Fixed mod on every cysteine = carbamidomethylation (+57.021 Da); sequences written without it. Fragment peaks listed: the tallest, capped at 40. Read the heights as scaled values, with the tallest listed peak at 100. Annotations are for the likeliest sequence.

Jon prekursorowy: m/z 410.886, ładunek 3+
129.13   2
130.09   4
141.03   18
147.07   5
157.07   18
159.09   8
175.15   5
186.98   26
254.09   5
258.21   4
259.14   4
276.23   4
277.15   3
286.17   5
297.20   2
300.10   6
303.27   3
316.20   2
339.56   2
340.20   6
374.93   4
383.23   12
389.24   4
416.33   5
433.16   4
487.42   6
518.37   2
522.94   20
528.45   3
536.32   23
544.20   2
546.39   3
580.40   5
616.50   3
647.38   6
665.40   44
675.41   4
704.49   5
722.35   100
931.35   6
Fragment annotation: 175.15 y1 +R | 303.27 y2 +K | 416.33 y3 +L | 487.42 y4 +A | 616.50 y5 +E | 931.35 y8 +EDA | 522.94 y9^2 +L | 580.40 y10^2 +D | 186.98 b2 +AD | 300.10 b3 +L | 544.20 b5 +ED | 157.07 y1-18 | 286.17 y2-17 | 159.09 a2
Sequences that fit:
* ADLEDAEALKR: 0.99
Mods: none | Calculated mass: 1229.6252 Da | Matched intensity: 30% | Bond coverage: 9 of 10 | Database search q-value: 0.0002 | Measured neutral mass: 1229.636 Da

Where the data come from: Sample organism: Leishmania donovani. Deep proteome profiling of Leishmania donovani HU3 promastigotes used for proteogenomic re-annotation of the genome, including new protein-coding genes, N-terminal extensions and post-translational modifications. A single cultured sample was digested by different procedures (S-Trap or in-gel, trypsin or chymotrypsin) and analysed by LC-MS/MS; there are no experimental groups. Sample details: strain: HU3; material: promastigote cells; time: mid-logarithmic growth phase; medium: RPMI with 10% fetal bovine serum and hemin. Digestion enzyme: trypsin. The mass spectrometer was LTQ Orbitrap Velos. MS2 resolution: low (0.5 m/z tolerance).